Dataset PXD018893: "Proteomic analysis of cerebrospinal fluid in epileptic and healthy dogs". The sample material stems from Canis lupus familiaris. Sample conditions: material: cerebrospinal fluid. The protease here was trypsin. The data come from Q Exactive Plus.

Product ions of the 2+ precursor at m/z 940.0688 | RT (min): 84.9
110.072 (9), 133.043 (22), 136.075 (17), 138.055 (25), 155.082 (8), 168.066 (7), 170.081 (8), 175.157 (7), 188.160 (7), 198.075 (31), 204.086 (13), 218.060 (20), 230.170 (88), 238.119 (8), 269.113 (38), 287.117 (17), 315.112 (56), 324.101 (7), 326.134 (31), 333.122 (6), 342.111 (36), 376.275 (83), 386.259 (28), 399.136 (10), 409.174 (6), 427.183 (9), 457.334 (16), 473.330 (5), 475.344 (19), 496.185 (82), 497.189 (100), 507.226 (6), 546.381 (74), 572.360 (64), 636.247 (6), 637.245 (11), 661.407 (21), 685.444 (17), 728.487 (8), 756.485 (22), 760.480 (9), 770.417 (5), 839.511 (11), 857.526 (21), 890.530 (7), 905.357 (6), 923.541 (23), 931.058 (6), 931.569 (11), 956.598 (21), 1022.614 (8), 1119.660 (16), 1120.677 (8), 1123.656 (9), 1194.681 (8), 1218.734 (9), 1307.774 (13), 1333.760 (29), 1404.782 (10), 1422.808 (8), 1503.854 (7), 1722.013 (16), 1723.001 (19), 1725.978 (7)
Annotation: tag ion (230.170); y1+ (376.275); y3+ (546.381); b3+ (572.360); b10+ (1333.760); y6+ (923.541); b5+ (756.485); b7+ (956.598); y4+ (661.407); b6+ (857.526); y2+ (475.344); imm Y (136.075); b4+ (685.444); b2+ (457.334); b8+ (1119.660); y10+ (1307.774); b6-H2O+ (839.511); p-NH3++ (931.569); b11+ (1404.782); y5+ (760.480); y8+ (1123.656); b9+ (1218.734); y11+ (1422.808); a5+ (728.487); y7+ (1022.614); y9+ (1194.681); b12+ (1503.854); y12++ (890.530); p-H2O++ (931.058)
Call: VK[TMT6plex]DLATVYVDAVK[TMT6plex]
Assignment confidence: high
Mods: a TMT 6/10/11-plex tag on K2 and a TMT 6/10/11-plex tag on K13
Calculated mass: 1878.1232 Da
Error: -0.1 ppm
Matched intensity: 49%
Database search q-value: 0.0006
Protein match: Apolipoprotein A-I (APOA1, P02648)
Location: 34-46
Organism: Canis lupus
Order not shown by the fragments: none